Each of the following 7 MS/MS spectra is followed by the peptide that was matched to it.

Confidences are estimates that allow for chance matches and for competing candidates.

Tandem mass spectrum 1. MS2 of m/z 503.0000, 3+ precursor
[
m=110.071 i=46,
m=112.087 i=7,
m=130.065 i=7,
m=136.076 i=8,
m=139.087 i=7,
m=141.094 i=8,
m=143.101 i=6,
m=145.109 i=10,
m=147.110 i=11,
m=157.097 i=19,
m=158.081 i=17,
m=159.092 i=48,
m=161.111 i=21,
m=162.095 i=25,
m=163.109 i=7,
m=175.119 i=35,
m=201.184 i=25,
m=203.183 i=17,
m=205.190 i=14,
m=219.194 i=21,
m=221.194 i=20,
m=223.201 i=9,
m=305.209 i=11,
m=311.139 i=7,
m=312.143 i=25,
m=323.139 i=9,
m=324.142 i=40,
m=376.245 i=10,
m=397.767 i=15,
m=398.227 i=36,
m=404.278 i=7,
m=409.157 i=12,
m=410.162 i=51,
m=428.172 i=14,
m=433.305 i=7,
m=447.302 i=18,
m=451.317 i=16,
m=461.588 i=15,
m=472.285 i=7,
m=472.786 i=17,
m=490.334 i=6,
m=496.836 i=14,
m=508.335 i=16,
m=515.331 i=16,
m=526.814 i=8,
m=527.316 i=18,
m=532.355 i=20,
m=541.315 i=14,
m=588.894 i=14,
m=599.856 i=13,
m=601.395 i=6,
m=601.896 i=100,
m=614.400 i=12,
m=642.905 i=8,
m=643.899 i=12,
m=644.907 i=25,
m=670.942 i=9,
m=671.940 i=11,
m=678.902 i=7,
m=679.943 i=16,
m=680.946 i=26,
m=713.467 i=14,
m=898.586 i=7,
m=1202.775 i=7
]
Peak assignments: 112.087 is imm. R-NH3, 175.119 is y1+, 305.209 is whole tag, 397.767 is b2++, 447.302 is b3++, 496.836 is b4++, 515.331 is y5+, 532.355 is b5++, 588.894 is b6++, 614.400 is y6+, 713.467 is y7+
Best candidate: [iTRAQ8plex]-GK[iTRAQ8plex]VVALVGR
Est. probability: 0.90
Theoretical neutral mass: 1505.9867 Da; Error: -5.7 ppm; Intensity explained: 16%; Taxon: Phaeodactylum tricornutum

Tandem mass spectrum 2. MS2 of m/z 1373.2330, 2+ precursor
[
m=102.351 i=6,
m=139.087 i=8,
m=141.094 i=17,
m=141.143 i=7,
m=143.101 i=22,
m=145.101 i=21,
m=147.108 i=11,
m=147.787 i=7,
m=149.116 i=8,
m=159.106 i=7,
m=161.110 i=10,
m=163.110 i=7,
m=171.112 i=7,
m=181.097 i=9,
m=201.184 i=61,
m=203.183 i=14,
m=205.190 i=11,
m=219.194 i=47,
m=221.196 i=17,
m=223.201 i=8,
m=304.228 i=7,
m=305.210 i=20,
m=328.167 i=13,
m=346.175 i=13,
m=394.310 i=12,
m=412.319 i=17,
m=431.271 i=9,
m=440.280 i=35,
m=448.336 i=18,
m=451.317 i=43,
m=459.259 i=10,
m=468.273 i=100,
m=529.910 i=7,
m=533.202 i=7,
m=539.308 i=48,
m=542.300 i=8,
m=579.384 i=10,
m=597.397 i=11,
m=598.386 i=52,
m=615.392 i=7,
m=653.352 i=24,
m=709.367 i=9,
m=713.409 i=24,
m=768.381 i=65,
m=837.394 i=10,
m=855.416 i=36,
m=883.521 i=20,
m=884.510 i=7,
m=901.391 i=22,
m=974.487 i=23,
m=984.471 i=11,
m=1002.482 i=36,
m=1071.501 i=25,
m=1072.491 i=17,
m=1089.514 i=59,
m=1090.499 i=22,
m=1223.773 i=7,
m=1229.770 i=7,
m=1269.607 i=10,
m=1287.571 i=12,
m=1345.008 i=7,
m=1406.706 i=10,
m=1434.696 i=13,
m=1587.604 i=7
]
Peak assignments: 171.112 is internal IG, 305.210 is whole tag, 328.167 is internal PTF-H2O, 346.175 is internal PTF, 440.280 is a1+, 451.317 is y1+, 459.259 is internal PTFI, 468.273 is b1+, 539.308 is b2+, 598.386 is y2+, 653.352 is b3+, 713.409 is y3+, 768.381 is b4+, 837.394 is b5-H2O+, 855.416 is b5+, 883.521 is y5+, 974.487 is a6+, 984.471 is b6-H2O+, 1002.482 is b6+, 1071.501 is b7-H2O+, 1072.491 is b7-NH3+, 1089.514 is b7+, 1269.607 is b9-H2O+, 1434.696 is b10+
Best candidate: [iTRAQ8plex]-YANDSFSPTFITTIGIDFK[iTRAQ8plex]
Est. probability: 0.99
Theoretical neutral mass: 2744.4523 Da; Error: -0.3 ppm; Intensity explained: 58%; Taxon: Phaeodactylum tricornutum

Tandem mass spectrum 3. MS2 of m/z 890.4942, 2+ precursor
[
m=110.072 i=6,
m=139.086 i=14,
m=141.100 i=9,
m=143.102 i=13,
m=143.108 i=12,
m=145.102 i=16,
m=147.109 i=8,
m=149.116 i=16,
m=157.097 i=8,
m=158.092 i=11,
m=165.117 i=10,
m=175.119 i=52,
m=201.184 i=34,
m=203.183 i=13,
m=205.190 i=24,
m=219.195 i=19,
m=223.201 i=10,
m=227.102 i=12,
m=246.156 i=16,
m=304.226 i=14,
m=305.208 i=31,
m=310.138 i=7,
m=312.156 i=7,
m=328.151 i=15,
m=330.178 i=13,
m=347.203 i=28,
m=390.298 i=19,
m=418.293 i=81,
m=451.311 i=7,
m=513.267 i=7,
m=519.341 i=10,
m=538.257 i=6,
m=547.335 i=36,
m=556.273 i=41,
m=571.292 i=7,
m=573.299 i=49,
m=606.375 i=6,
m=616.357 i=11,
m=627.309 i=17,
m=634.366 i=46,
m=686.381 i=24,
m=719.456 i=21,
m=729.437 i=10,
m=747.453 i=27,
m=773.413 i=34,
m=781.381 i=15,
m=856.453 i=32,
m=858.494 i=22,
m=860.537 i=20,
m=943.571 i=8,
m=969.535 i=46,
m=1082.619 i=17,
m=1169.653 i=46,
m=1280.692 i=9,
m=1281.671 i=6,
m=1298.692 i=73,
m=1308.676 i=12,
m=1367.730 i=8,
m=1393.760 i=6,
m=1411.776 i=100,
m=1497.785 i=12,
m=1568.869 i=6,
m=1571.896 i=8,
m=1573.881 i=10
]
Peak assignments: 158.092 is y1-NH3+, 175.119 is y1+, 246.156 is y2+, 310.138 is internal PET-H2O, 328.151 is internal PET, 330.178 is y3-NH3+, 347.203 is y3+, 390.298 is a1+, 418.293 is b1+, 519.341 is a2+, 547.335 is b2+, 556.273 is y5-NH3+, 573.299 is y5+, 606.375 is a3+, 616.357 is b3-H2O+, 634.366 is b3+, 686.381 is y6+, 719.456 is a4+, 729.437 is b4-H2O+, 747.453 is b4+, 773.413 is y7+, 856.453 is y8-CH4SO+, 858.494 is p-CH4SO++, 860.537 is b5+, 943.571 is b6-CH4SO+, 969.535 is y9-CH4SO+, 1082.619 is y10-CH4SO+, 1169.653 is y11-CH4SO+, 1298.692 is y12-CH4SO+
Best candidate: [iTRAQ8plex]-IESILM[Oxidation]SLPETAR
Est. probability: 0.99
Theoretical neutral mass: 1778.9755 Da; Error: -0.9 ppm; Intensity explained: 62%; Taxon: Phaeodactylum tricornutum

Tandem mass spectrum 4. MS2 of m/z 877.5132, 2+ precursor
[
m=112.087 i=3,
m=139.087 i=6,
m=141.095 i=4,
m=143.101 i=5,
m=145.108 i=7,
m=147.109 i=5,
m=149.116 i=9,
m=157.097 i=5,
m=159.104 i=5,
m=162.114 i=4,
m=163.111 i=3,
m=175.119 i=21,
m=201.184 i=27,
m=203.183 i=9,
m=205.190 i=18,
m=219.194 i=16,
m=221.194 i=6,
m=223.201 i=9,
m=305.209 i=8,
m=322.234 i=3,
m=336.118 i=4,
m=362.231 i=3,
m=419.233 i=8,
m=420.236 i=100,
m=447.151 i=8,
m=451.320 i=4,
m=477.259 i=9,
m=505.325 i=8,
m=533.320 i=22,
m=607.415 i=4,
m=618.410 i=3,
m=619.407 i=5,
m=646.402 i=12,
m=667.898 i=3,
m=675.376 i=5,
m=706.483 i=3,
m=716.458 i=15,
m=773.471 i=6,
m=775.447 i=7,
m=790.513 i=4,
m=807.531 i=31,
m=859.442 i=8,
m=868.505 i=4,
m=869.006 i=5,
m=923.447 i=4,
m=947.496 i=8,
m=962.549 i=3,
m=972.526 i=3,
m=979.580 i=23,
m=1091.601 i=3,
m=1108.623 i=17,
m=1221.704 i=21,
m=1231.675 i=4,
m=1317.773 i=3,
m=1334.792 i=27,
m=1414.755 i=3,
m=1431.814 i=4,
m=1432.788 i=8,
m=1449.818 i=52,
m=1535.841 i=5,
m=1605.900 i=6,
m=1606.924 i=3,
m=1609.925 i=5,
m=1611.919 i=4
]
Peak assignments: 112.087 is imm. R-NH3, 175.119 is y1+, 305.209 is whole tag, 420.236 is b1+, 505.325 is a2+, 533.320 is b2+, 607.415 is y2+, 618.410 is a3+, 646.402 is b3+, 667.898 is y9++, 706.483 is y3+, 775.447 is b4+, 790.513 is y4-NH3+, 807.531 is y4+, 868.505 is p-H2O++, 869.006 is p-NH3++, 947.496 is b6+, 962.549 is y6-NH3+, 979.580 is y6+, 1091.601 is y7-NH3+, 1108.623 is y7+, 1221.704 is y8+, 1317.773 is y9-NH3+, 1334.792 is y9+
Best candidate: [iTRAQ8plex]-DILEGDTVK[iTRAQ8plex]R
Est. probability: 0.99
Theoretical neutral mass: 1753.0195 Da; Error: -4.4 ppm; Intensity explained: 52%

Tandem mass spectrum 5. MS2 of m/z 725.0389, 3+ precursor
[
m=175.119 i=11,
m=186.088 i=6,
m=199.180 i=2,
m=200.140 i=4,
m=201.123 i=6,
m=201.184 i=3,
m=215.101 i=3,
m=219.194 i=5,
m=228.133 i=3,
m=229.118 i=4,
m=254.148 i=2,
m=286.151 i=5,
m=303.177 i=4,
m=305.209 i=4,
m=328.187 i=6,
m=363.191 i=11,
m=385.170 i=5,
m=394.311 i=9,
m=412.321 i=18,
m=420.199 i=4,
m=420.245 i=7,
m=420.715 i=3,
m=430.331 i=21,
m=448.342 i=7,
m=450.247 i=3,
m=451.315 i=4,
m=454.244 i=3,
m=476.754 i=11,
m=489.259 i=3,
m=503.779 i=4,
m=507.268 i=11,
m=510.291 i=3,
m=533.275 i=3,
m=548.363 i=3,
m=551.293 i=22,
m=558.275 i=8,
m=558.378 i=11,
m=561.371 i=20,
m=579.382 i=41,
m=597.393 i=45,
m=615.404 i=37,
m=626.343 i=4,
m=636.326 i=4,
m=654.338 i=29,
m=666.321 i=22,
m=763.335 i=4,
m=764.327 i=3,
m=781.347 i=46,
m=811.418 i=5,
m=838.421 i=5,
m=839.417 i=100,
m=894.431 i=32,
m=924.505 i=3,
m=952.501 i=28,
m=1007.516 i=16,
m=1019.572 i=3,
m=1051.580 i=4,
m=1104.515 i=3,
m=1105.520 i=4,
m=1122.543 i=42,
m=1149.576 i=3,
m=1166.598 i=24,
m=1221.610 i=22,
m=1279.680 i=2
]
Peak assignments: 175.119 is y1+, 186.088 is internal AN, 200.140 is internal NI-CO, 201.123 is internal DL-CO, 215.101 is internal VD, 228.133 is internal NI, 229.118 is internal DL, 286.151 is y2-NH3+, 303.177 is y2+, 328.187 is internal IVD, 450.247 is y3+, 489.259 is b2-H2O+, 507.268 is b2+, 551.293 is y4+, 626.343 is a3+, 636.326 is b3-H2O+, 654.338 is b3+, 666.321 is y5+, 763.335 is y6-H2O+, 764.327 is y6-NH3+, 781.347 is y6+, 839.417 is b5+, 894.431 is y7+, 924.505 is a6+, 952.501 is b6+, 1007.516 is y8+, 1051.580 is b7+, 1105.520 is y9-NH3+, 1122.543 is y9+, 1149.576 is b8-NH3+, 1166.598 is b8+, 1221.610 is y10+, 1279.680 is b9+
Best candidate: [iTRAQ8plex]-DSFANIVDLLDDTFQR
Est. probability: 0.99
Theoretical neutral mass: 2172.1006 Da; Error: -2.6 ppm; Intensity explained: 61%; Taxon: Phaeodactylum tricornutum

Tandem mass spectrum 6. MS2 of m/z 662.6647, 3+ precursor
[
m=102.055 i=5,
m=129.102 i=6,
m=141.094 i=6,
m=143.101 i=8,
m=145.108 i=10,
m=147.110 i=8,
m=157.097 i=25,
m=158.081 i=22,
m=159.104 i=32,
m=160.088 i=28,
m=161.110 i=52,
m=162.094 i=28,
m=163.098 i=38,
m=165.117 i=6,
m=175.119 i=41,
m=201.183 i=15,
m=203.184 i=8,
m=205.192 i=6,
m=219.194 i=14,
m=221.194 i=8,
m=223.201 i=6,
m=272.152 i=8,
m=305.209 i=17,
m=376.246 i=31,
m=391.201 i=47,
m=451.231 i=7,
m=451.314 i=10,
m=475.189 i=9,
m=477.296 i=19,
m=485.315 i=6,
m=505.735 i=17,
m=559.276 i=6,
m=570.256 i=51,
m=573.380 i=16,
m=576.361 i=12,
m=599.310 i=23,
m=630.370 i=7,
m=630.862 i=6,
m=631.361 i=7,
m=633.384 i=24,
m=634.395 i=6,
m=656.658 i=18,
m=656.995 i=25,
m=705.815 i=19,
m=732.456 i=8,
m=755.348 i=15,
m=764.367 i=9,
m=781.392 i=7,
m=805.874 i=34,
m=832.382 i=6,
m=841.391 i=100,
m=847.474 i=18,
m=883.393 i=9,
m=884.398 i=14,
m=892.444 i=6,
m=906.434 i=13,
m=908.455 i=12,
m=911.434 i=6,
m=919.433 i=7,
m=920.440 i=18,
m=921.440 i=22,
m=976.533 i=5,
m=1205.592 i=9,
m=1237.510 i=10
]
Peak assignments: 102.055 is imm. E, 129.102 is internal VG-CO, 157.097 is internal VG, 175.119 is y1+, 376.246 is b1+, 391.201 is y6++, 451.231 is y3+, 477.296 is b2+, 505.735 is y8++, 570.256 is y9++, 576.361 is b3+, 633.384 is b4+, 656.658 is p-H2O+++, 656.995 is p-NH3+++, 705.815 is y12++, 732.456 is b5+, 755.348 is y13++, 764.367 is y6-NH3+, 781.392 is y6+, 805.874 is y14++, 847.474 is b6+, 906.434 is b14++, 976.533 is b7+, 1205.592 is b9+, 1237.510 is y10-NH3+
Best candidate: [iTRAQ8plex]-ATVGVDENDSSRFER
Est. probability: 0.99
Theoretical neutral mass: 1984.9757 Da; Error: -1.7 ppm; Intensity explained: 44%; Taxon: Phaeodactylum tricornutum

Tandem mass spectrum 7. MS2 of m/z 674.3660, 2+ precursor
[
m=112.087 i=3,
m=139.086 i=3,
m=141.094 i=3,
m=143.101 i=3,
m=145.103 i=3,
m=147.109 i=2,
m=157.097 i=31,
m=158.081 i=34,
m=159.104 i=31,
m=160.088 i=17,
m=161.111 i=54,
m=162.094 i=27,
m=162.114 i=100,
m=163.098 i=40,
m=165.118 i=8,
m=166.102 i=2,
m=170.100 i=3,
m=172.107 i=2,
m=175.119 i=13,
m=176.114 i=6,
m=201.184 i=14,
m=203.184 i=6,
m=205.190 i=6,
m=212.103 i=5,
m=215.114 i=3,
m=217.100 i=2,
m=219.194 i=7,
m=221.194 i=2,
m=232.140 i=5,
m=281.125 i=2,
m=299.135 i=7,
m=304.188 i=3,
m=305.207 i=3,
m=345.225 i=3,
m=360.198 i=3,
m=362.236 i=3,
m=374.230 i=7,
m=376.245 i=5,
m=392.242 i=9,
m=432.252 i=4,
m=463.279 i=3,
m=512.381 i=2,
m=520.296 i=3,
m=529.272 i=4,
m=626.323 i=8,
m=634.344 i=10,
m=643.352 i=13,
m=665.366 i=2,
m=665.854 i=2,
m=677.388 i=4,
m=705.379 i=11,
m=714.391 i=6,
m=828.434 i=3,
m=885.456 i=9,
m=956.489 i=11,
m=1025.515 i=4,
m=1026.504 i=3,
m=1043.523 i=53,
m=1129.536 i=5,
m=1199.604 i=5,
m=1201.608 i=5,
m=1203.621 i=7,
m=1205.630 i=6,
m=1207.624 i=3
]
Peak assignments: 112.087 is imm. R-NH3, 175.119 is y1+, 215.114 is y2-NH3+, 232.140 is y2+, 345.225 is y3+, 392.242 is b1+, 432.252 is y4+, 463.279 is b2+, 520.296 is b3+, 529.272 is y5-NH3+, 626.323 is y6-NH3+, 634.344 is b4+, 643.352 is y6+, 665.366 is p-H2O++, 665.854 is p-NH3++, 677.388 is a5+, 705.379 is b5+, 714.391 is y7+, 828.434 is y8+, 885.456 is y9+, 956.489 is y10+
Best candidate: [iTRAQ8plex]-SAGNAPNSLGR
Est. probability: 0.99
Theoretical neutral mass: 1346.7209 Da; Error: -2.6 ppm; Intensity explained: 19%; Taxon: Phaeodactylum tricornutum

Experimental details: Origin (species): Phaeodactylum tricornutum. Cleaved with trypsin. What were the spectra measured on? LTQ Orbitrap Velos.